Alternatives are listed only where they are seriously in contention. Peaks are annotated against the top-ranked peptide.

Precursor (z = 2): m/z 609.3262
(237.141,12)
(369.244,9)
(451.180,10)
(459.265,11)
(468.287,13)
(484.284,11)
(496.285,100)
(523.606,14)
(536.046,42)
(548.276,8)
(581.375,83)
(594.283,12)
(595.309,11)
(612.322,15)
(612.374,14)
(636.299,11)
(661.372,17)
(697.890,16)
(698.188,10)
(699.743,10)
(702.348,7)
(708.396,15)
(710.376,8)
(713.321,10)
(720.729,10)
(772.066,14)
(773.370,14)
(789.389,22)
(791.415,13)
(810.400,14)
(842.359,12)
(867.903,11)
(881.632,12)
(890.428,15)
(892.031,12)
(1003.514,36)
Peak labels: y4 459.265 | y7 702.348 | y8 789.389 | y9 890.428 | y10 1003.514
Matches: {"TIITSGADGQVR": "good, 90%"}
Modified residues: none; Monoisotopic mass: 1216.6412 Da; Intensity explained: 14%; Bonds covered: 5 of 11; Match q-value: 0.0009; Residues the ladder does not order: T1-I2, G6-D8, G9-R12

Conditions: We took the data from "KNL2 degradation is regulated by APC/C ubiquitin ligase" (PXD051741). The analysed material came from Arabidopsis thaliana. The sample: extract: IgG bead affinity purification, in-gel tryptic digest. Proteins were subjected to digestion with trypsin. For these measurements the instrument was maXis.